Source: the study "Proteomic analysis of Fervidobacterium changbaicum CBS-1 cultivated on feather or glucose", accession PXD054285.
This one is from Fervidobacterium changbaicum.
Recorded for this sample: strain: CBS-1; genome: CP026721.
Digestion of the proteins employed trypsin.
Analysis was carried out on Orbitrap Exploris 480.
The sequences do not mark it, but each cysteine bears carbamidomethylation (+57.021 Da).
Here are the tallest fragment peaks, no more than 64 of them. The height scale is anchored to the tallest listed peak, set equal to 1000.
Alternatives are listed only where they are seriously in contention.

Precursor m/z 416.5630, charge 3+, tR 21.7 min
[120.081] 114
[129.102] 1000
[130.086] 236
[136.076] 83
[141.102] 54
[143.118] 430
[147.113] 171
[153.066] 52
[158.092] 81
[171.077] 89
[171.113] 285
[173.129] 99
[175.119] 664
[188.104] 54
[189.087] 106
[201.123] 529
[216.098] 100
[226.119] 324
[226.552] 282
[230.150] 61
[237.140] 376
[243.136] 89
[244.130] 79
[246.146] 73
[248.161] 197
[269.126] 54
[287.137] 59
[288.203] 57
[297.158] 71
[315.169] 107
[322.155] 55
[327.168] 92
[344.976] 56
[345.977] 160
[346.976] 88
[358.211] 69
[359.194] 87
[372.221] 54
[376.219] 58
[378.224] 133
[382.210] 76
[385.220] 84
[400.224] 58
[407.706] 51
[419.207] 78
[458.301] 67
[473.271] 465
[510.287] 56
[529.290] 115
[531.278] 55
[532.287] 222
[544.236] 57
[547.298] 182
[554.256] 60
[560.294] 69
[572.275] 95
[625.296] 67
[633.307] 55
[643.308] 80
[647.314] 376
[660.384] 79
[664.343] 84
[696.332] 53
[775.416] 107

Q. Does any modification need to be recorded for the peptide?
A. Modifications to report: none.

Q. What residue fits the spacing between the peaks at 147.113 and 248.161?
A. Gap of 101.048 observed, consistent with residue mass 101.048 for threonine (T).

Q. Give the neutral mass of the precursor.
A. 1246.667 Da = 3 × (m/z − 1.00728).

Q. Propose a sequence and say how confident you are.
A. DIRFDKPQTK, firm, 99%

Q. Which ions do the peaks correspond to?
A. 120.081 immonium F, 129.102 y1-H2O, 130.086 y1-NH3, 147.113 y1, 201.123 a2, 230.150 y2-H2O, 237.140 y4^2, 248.161 y2, 327.168 PQT internal, 358.211 y3-H2O, 359.194 y3-NH3, 376.219 y3, 378.224 y9^3, 385.220 b3, 419.207 RFD internal, 473.271 y4, 510.287 y8^2, 532.287 b4, 547.298 RFDK internal, 647.314 b5, 775.416 b6